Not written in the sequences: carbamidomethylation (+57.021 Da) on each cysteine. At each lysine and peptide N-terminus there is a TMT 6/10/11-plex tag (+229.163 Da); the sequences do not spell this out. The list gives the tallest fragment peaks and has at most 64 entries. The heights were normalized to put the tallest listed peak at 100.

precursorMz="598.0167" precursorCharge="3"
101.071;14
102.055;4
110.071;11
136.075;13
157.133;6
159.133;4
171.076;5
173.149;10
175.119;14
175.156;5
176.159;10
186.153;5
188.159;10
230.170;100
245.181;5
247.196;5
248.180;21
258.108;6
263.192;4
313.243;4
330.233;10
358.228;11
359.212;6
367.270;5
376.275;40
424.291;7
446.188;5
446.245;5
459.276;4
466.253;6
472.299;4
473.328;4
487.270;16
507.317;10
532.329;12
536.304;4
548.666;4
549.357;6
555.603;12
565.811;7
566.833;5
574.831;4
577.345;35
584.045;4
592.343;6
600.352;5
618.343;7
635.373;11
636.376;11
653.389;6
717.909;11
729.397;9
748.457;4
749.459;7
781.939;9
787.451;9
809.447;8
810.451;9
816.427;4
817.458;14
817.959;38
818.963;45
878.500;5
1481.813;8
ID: QELESENKK
Certainty: firm, 99%
Other contenders: -
Formula: C69[13C]12H137N16[15N]3O25
Error: -3.6 ppm
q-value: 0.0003
Measured neutral mass: 1791.028 Da
Stretches of unproven order: none
Peak annotations:
imm Q	101.07
imm E	102.06
whole tag	230.17
a1	330.23
b1	358.23
y2++	367.27
y1	376.28
y3++	424.29
a2	459.28
b2	487.27
y5++	532.33
precursor-NH3+++	592.34
b3	600.35
y7++	653.39
y8++	717.91
b4	729.40
b5	816.43

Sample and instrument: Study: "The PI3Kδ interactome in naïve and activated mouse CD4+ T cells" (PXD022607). Source organism: Mus musculus. Affinity purification of biotin-tagged PI3K p110δ from primary mouse CD4+ T cells, compared with control purifications from BirA-only mice, identifies the p110δ interactome. Purifications from unstimulated and TCR-stimulated cells were compared, and the interactome of naïve CD4+ T cells was compared with that of IL-2-expanded T cell blasts. Three independent experiments were TMT10plex-labelled and pooled. The sample: material: CD4+ T cell blasts; extract: streptavidin affinity purification; mixed: p110δ-AviTag vs control pull-down, unstimulated vs TCR-stimulated. Proteolysis was carried out with trypsin. Run on Q Exactive Plus, fragmented with HCD.